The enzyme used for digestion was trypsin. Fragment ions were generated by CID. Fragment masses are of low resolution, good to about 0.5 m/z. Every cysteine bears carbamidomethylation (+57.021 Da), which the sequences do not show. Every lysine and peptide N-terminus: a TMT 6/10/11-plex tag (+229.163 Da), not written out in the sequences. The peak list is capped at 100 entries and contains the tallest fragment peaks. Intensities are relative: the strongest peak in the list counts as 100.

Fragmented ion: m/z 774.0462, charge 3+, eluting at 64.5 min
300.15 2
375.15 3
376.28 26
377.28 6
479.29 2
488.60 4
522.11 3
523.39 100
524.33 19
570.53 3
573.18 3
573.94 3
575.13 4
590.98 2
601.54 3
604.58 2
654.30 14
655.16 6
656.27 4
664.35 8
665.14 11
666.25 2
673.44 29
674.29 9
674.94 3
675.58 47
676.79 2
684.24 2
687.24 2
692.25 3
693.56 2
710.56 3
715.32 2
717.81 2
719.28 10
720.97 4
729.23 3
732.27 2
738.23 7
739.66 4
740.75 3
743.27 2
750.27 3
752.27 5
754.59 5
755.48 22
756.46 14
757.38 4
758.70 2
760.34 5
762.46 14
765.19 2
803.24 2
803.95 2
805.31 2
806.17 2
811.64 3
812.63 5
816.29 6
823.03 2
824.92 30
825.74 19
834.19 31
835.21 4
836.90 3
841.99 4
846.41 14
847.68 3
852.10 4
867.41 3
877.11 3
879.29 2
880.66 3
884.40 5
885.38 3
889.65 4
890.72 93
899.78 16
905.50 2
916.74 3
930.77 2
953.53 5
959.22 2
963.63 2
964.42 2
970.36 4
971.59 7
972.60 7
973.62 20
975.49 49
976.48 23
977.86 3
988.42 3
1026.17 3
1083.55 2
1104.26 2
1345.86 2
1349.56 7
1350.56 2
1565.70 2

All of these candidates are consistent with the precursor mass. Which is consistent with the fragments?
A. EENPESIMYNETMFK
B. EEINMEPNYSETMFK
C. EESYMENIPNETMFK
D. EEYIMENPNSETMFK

Selected: B, EEINMEPNYSETMFK. Matched b and y ions stand at 9 for A, 18 for B, 11 for C and 11 for D.

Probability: 99%
Annotated peaks: 376.28: y1+, 377.28: y1+ 13C, 523.39: y2+, 524.33: y2+ 13C, 654.30: y3+, 655.16: y3+ 13C, 664.35: y9-H2O++, 673.44: y9++, 675.58: b9++, 715.32: b4+, 719.28: b10++, 755.48: y4+, 756.46: y4+ 13C, 824.92: b12-H2O++, 834.19: b12++, 846.41: b5+, 884.40: y5+, 885.38: y5+ 13C, 890.72: b13-H2O++, 899.78: b13++, 953.53: y6-H2O+, 971.59: y6+, 975.49: b6+, 976.48: b6+ 13C, 1349.56: b9+, 1350.56: b9+ 13C, 1565.70: b11+